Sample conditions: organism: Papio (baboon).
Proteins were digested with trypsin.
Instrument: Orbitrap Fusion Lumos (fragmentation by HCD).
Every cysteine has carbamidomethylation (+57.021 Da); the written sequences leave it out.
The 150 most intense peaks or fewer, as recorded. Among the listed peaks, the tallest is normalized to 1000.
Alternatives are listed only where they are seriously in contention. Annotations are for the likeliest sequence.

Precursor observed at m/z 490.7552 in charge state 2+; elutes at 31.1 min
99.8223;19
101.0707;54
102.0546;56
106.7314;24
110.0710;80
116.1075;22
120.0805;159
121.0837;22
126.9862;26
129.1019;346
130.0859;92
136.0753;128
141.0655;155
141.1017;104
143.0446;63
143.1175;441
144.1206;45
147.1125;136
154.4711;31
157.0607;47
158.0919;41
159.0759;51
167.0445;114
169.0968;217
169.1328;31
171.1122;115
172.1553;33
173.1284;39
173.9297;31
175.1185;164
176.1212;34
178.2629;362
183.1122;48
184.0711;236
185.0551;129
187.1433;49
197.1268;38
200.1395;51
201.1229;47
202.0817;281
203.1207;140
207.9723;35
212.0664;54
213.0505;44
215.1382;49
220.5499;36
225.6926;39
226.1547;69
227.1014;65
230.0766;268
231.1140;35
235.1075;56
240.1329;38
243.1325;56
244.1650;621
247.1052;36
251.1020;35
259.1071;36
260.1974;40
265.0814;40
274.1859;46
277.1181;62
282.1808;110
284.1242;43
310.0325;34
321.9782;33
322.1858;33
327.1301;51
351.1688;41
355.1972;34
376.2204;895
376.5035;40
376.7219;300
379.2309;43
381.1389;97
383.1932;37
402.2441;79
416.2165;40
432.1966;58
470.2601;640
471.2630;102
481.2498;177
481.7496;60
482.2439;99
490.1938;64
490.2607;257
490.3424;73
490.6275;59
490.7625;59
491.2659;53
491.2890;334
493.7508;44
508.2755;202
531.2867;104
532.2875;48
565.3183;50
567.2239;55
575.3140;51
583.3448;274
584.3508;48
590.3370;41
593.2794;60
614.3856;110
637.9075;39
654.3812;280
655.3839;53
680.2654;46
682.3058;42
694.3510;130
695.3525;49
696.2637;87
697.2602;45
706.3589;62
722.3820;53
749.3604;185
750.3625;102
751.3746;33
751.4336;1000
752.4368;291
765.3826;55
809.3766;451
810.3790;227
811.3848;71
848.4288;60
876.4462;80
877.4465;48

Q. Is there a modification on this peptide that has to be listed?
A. No.

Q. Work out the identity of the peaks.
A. 147.1125: y1 +K, 244.1650: y2 +P, 470.2601: y4 +PE, 583.3448: y5 +L, 654.3812: y6 +A, 751.4336: y7 +P, 376.2204: y7++, 230.0766: b2 +ND, 327.1301: b3 +P, 129.1019: y1-H2O, 130.0859: y1-NH3, 226.1547: y2-H2O, 355.1972: y3-H2O, 212.0664: b2-H2O, 213.0505: b2-NH3, 381.1389: b4-NH3, 202.0817: a2, 482.2439: p-NH3++, 141.1017: int PA-CO, 169.0968: int PA, 227.1014: int PE, 282.1808: int PAL, 284.1242: int DPA, 379.2309: int PALP, 508.2755: int PALPE, 102.0546: immonium E, 376.7219: y7++ isotope, 471.2630: y4 isotope, 584.3508: y5 isotope, 655.3839: y6 isotope, 752.4368: y7 isotope

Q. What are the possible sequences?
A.
* NDPALPEPK [99%]